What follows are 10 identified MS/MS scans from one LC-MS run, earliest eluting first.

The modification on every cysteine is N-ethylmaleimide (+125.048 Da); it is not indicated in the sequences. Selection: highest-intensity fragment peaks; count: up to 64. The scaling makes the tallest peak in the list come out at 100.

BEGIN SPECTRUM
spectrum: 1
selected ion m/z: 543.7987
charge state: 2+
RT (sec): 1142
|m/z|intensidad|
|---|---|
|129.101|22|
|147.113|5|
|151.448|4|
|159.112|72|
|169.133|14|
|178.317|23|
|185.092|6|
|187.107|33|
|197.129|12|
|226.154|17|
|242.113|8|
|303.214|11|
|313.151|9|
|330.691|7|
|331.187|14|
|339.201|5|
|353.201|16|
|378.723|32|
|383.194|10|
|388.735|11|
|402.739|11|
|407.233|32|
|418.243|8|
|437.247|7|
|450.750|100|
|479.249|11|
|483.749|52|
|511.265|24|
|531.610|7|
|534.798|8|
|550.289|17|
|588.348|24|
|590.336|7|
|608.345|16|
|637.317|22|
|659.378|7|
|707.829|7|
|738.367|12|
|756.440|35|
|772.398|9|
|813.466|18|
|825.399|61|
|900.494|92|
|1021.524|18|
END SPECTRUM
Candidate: SVSGPAGIDRK
Assignment confidence: 0.99
Peak identities: y1 147.113 | y2 303.214 | y3 418.243 | y5 588.348 | y6 659.378 | y7 756.440 | y7^2 378.723 | y8 813.466 | y8^2 407.233 | y9 900.494 | y9^2 450.750 | b2 187.107 | y1-H2O 129.101 | b4-H2O 313.151 | a2 159.112 | parent-H2O^2 534.798 | int SGP 242.113 | int PAGI 339.201

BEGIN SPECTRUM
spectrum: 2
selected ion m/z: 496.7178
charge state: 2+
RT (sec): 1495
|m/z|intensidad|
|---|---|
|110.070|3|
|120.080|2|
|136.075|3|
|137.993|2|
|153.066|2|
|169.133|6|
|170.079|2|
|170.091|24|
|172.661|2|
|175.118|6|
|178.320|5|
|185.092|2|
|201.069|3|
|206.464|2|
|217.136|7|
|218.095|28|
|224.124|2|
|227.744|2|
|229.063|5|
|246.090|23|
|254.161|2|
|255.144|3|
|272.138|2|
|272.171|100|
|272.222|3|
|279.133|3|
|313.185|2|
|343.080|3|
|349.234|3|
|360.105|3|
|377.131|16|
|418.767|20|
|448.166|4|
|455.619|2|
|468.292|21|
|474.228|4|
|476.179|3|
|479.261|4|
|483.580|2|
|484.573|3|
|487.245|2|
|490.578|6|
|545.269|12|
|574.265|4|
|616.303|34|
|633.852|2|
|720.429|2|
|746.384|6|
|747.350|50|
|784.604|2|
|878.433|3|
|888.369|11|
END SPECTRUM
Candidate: NMMAASDPR
Assignment confidence: 0.99
Peak identities: y1 175.118 | y2 272.171 | y4 474.228 | y5 545.269 | y6 616.303 | y7 747.350 | b2 246.090 | b3 377.131 | b4 448.166 | y2-H2O 254.161 | y2-NH3 255.144 | b2-NH3 229.063 | b3-NH3 360.105 | a2 218.095

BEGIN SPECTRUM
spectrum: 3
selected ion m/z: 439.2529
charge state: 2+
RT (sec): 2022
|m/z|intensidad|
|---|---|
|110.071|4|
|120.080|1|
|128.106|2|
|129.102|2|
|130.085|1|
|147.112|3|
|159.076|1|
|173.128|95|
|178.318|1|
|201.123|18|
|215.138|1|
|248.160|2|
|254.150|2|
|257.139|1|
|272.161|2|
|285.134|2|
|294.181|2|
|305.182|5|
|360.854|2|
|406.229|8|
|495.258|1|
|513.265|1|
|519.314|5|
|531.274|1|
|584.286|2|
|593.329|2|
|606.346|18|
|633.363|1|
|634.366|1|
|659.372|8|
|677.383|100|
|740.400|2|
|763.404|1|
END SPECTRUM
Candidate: SIASLTGTK
Assignment confidence: 0.99
Peak identities: y1 147.112 | y2 248.160 | y3 305.182 | y4 406.229 | y5 519.314 | y6 606.346 | y7 677.383 | b2 201.123 | b3 272.161 | y1-H2O 129.102 | y1-NH3 130.085 | y7-H2O 659.372 | b3-H2O 254.150 | a2 173.128 | int AS 159.076 | int LT 215.138

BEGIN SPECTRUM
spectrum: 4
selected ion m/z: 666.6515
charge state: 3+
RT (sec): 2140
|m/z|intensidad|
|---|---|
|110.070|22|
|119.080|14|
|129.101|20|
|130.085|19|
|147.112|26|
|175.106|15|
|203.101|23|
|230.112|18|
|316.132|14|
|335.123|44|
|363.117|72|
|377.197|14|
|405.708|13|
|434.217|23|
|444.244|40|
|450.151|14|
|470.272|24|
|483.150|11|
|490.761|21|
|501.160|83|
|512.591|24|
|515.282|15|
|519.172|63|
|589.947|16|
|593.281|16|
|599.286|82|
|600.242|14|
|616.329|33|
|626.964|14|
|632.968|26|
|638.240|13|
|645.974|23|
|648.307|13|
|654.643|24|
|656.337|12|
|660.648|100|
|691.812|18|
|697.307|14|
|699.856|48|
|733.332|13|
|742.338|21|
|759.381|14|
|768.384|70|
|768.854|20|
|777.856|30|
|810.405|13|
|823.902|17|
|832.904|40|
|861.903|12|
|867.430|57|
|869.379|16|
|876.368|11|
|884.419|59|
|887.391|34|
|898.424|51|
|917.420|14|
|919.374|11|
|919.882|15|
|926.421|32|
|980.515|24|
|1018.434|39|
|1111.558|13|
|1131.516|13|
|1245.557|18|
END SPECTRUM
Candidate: TTMEHSSLMLGGHTAPAEK
Assignment confidence: 0.99
Peak identities: y1 147.112 | y4 444.244 | y5 515.282 | y6 616.329 | y7^2 377.197 | y8 810.405 | y8^2 405.708 | y9 867.430 | y9^2 434.217 | y10 980.515 | y10^2 490.761 | y11 1111.558 | y13^2 656.337 | y14^2 699.856 | y15^2 768.384 | y16^2 832.904 | y17^2 898.424 | y17^3 599.286 | y18^3 632.968 | b2 203.101 | b5 600.242 | b8 887.391 | b9 1018.434 | b10 1131.516 | b12 1245.557 | b13^2 691.812 | b14^2 742.338 | b15^2 777.856 | b17^2 861.903 | b18^2 926.421 | y1-H2O 129.101 | y1-NH3 130.085 | y15-H2O^2 759.381 | y16-H2O^2 823.902 | b3-H2O 316.132 | b8-H2O 869.379 | b14-H2O^2 733.332 | b15-H2O^2 768.854 | b18-H2O^2 917.420 | a2 175.106 | parent-H2O^3 660.648 | imm(H) 110.070

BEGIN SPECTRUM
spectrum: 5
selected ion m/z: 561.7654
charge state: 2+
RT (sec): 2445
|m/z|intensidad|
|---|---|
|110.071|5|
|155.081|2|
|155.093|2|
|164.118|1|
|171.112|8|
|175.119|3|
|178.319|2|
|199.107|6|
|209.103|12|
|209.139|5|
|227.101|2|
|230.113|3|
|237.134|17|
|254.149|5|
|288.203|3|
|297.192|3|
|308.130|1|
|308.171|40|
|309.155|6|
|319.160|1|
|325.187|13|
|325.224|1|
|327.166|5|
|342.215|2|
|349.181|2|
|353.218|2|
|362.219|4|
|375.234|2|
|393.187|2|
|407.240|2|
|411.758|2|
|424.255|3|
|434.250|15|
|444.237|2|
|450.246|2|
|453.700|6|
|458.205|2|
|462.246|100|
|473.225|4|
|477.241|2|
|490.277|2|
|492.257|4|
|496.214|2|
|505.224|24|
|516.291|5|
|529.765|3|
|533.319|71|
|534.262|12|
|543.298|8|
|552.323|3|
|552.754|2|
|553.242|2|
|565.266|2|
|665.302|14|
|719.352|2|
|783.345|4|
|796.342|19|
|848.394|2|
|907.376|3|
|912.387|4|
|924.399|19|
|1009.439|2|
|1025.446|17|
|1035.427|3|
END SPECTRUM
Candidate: LPEAM[Oxidation]DAFGR
Assignment confidence: 0.90
Peak identities: y1 175.119 | y4 450.246 | y7 783.345 | y8 912.387 | y9 1009.439 | y9^2 505.224 | y8-CH4SO 848.394 | y9-CH4SO^2 473.225 | y9-H2O^2 496.214 | parent-CH4SO^2 529.765

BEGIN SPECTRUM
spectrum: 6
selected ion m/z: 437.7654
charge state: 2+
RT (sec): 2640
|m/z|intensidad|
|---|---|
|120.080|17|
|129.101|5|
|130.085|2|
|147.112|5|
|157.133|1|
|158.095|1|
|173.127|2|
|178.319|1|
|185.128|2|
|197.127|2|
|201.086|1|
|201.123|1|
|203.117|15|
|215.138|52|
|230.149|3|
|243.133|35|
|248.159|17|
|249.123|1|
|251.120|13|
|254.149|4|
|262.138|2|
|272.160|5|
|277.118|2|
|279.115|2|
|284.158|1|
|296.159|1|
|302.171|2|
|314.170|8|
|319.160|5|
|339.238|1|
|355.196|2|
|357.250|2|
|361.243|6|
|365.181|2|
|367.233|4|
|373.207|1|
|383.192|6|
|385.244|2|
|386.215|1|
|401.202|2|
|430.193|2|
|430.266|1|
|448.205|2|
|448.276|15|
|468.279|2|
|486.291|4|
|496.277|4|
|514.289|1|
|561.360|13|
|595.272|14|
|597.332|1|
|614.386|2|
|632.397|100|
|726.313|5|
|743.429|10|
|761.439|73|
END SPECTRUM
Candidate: IEALSITK
Assignment confidence: 0.99
Peak identities: y1 147.112 | y2 248.159 | y3 361.243 | y4 448.276 | y5 561.360 | y6 632.397 | y7 761.439 | b2 243.133 | b3 314.170 | b5 514.289 | y1-H2O 129.101 | y1-NH3 130.085 | y2-H2O 230.149 | y4-H2O 430.266 | y6-H2O 614.386 | y7-H2O 743.429 | b3-H2O 296.159 | b5-H2O 496.277 | a2 215.138 | a5 486.291 | int AL-CO 157.133 | int LS-CO 173.127 | int AL 185.128 | int EA 201.086 | int LS 201.123 | int ALS-H2O 254.149 | int ALS 272.160 | int SIT-H2O 284.158 | int SIT 302.171 | int ALSI 385.244 | int EALS 401.202

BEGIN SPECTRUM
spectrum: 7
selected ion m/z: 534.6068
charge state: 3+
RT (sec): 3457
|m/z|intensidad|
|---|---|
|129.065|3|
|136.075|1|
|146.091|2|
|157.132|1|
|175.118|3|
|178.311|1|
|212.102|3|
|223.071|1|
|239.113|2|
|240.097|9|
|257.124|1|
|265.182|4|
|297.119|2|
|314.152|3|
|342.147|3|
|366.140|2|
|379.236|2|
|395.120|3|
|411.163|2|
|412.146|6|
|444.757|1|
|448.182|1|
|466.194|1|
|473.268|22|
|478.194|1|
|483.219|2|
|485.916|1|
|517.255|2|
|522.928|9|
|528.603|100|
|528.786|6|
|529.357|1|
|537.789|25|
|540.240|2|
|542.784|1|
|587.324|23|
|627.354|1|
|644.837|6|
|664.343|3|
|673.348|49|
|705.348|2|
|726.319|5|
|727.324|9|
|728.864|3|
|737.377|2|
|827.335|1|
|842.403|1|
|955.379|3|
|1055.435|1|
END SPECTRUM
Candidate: QQGDVEGMLDVVRR
Assignment confidence: 0.99
Peak identities: y1 175.118 | y4 529.357 | y4^2 265.182 | y6^2 379.236 | y7^2 444.757 | y8^2 473.268 | y9^2 537.789 | y10^2 587.324 | y11^2 644.837 | y12^2 673.348 | y13^2 737.377 | b2 257.124 | y5-NH3 627.354 | y9-H2O^2 528.786 | y12-H2O^2 664.343 | y13-NH3^2 728.864 | b2-H2O 239.113 | b2-NH3 240.097 | b3-NH3 297.119 | b4-H2O 411.163 | b4-NH3 412.146 | b8-H2O 827.335 | b10-H2O 1055.435 | b13-H2O^2 705.348 | parent-H2O^3 528.603

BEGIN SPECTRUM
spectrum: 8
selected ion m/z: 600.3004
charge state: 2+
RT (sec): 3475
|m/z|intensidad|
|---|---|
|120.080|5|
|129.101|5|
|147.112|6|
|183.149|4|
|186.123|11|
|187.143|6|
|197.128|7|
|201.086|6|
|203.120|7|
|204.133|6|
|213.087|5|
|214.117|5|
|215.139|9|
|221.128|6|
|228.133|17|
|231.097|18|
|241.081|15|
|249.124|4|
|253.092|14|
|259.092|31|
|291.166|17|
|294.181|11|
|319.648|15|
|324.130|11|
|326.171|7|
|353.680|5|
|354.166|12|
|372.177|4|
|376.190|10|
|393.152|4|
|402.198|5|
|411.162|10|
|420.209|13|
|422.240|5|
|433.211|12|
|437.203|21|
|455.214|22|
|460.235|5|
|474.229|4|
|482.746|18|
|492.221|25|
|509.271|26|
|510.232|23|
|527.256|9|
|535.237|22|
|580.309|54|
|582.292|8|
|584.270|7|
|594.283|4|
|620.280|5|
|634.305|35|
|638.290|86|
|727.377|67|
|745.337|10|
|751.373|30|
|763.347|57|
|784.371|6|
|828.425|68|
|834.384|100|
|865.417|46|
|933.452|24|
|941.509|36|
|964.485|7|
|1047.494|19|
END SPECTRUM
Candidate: EELTFASQFK
Assignment confidence: 0.99
Peak identities: y1 147.112 | y2 294.181 | y3 422.240 | y4 509.271 | y5 580.309 | y6 727.377 | y7 828.425 | y8 941.509 | b2 259.092 | b3 372.177 | y1-H2O 129.101 | b2-H2O 241.081 | b3-H2O 354.166 | b4-H2O 455.214 | a2 231.097 | imm(F) 120.080
Likely also present: DHASVQINVAEVDESGK (3+, m/z 599.96): y2 204.133 | b2 253.092 | y3 291.166 | b3 324.130 | b4 411.162 | y4 420.209 | b5 510.232 | y5 535.237 | y6 634.305 | b6 638.290 | b7 751.373 | y7 763.347 | y8 834.384 | b8 865.417 | y9 933.452 | b9 964.485 | y10 1047.494

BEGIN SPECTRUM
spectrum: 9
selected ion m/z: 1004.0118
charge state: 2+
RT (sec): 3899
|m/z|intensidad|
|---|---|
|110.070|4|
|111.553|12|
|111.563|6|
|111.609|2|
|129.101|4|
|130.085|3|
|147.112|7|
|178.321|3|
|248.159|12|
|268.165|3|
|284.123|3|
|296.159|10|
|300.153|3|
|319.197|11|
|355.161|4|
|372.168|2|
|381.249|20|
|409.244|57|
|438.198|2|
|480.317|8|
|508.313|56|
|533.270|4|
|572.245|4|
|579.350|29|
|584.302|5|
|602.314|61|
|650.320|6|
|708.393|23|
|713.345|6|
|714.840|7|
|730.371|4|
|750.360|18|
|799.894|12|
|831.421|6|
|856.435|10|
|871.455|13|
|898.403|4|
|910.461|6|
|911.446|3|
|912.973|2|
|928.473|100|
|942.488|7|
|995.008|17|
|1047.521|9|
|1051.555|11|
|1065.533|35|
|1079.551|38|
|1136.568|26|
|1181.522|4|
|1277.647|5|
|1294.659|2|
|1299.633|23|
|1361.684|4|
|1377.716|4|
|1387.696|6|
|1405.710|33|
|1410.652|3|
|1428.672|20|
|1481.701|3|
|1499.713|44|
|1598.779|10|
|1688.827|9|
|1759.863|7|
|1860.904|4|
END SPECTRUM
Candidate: [Gln->pyro-Glu]-QAILVAEYAHPTQPGEATK
Assignment confidence: 0.99
Peak identities: y1 147.112 | y2 248.159 | y3 319.197 | y6 602.314 | y7 730.371 | y8 831.421 | y9 928.473 | y10 1065.533 | y10^2 533.270 | y11 1136.568 | y12 1299.633 | y12^2 650.320 | y13 1428.672 | y13^2 714.840 | y14 1499.713 | y14^2 750.360 | y15 1598.779 | y15^2 799.894 | y16^2 856.435 | y17^2 912.973 | b3 296.159 | b4 409.244 | b5 508.313 | b6 579.350 | b7 708.393 | b8 871.455 | b9 942.488 | b10 1079.551 | b12 1277.647 | b13 1405.710 | b16 1688.827 | b17 1759.863 | b18 1860.904 | y1-H2O 129.101 | y1-NH3 130.085 | y6-H2O 584.302 | y7-NH3 713.345 | y9-H2O 910.461 | y9-NH3 911.446 | y10-H2O 1047.521 | y13-H2O 1410.652 | y14-H2O 1481.701 | b13-H2O 1387.696 | a3 268.165 | a4 381.249 | a5 480.317 | a10 1051.555 | a13 1377.716 | parent-H2O^2 995.008 | int PGE 284.123 | int VAE 300.153 | int PGEA 355.161 | int YAH 372.168 | imm(H) 110.070

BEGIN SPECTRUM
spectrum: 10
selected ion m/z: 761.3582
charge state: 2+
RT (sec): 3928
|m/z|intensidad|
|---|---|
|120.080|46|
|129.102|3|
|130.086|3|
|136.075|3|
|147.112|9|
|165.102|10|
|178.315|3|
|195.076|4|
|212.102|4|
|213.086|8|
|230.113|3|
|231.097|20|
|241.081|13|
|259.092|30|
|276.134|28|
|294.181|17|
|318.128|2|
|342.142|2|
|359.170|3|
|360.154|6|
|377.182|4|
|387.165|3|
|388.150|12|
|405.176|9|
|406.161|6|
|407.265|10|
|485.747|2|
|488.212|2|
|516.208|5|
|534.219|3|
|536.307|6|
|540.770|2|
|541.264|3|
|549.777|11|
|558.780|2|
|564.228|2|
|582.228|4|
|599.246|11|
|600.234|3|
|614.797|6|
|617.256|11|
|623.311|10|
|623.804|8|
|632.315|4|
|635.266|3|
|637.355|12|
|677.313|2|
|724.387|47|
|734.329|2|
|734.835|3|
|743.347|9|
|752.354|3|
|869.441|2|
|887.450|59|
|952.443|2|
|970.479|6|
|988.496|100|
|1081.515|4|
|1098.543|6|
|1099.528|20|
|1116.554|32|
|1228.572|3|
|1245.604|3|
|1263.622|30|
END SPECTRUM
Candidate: EEFQTYSTELFK
Assignment confidence: 0.99
Peak identities: y1 147.112 | y2 294.181 | y3 407.265 | y4 536.307 | y5 637.355 | y6 724.387 | y7 887.450 | y8 988.496 | y9 1116.554 | y9^2 558.780 | y10 1263.622 | y10^2 632.315 | b2 259.092 | b3 406.161 | b4 534.219 | b5 635.266 | y1-H2O 129.102 | y1-NH3 130.086 | y7-H2O 869.441 | y8-H2O 970.479 | y8-H2O^2 485.747 | y9-H2O 1098.543 | y9-NH3 1099.528 | y9-H2O^2 549.777 | y10-H2O 1245.604 | y10-H2O^2 623.311 | y10-NH3^2 623.804 | b2-H2O 241.081 | b3-H2O 388.150 | b4-H2O 516.208 | b5-H2O 617.256 | a2 231.097 | parent-H2O^2 752.354 | int QT-H2O 212.102 | int QT 230.113 | int FQ 276.134 | int STE 318.128 | int FQT-H2O 359.170 | int FQT 377.182 | int EFQ-H2O 387.165 | int EFQ 405.176 | imm(F) 120.080 | imm(Y) 136.075

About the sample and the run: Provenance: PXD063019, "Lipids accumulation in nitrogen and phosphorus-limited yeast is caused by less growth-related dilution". Species in the dataset: Yarrowia lipolytica and Rhodotorula toruloides. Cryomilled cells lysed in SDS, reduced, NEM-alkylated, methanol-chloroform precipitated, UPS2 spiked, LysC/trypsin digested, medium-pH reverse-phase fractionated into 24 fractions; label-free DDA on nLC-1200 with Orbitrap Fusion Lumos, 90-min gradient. The sample: strain: IFO0880; material: cells; method: label-free data-dependent acquisition, Orbitrap Fusion Lumos. The digesting enzyme was trypsin. Fragmentation method: HCD.